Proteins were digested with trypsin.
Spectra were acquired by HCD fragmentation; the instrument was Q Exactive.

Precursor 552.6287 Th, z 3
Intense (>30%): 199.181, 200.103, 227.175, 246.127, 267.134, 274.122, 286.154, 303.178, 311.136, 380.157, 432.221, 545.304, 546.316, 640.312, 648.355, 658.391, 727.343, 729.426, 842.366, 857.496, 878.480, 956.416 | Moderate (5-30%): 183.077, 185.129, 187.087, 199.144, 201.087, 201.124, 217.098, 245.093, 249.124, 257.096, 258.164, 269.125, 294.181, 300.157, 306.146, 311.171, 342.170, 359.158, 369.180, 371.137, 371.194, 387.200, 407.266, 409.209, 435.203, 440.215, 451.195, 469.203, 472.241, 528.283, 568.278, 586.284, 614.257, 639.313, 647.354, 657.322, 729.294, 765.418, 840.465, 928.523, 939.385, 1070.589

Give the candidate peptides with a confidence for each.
{"EAQSAVAAAQALLEQR": "99%"}

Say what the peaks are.
* 303.178 = y2
* 432.221 = y3
* 545.304 = y4
* 658.391 = y5
* 729.426 = y6
* 928.523 = y8
* 1070.589 = y10
* 201.087 = b2
* 586.284 = b6
* 657.322 = b7
* 286.154 = y2-NH3
* 528.283 = y4-NH3
* 840.465 = y7-NH3
* 183.077 = b2-H2O
* 311.136 = b3-H2O
* 469.203 = b5-H2O
* 568.278 = b6-H2O
* 639.313 = b7-H2O
* 371.194 = int LEQ

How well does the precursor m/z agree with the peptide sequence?
The theoretical m/z is 552.6286, which gives an error of +0.3 ppm.

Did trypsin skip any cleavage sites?
Missed cleavages: none.

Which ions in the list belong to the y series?
y2, y3, y4, y5, y6, y8 and y10.

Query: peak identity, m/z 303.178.
Peak at m/z 303.178, assigned y2: the last 2 residues (QR), charge 1+.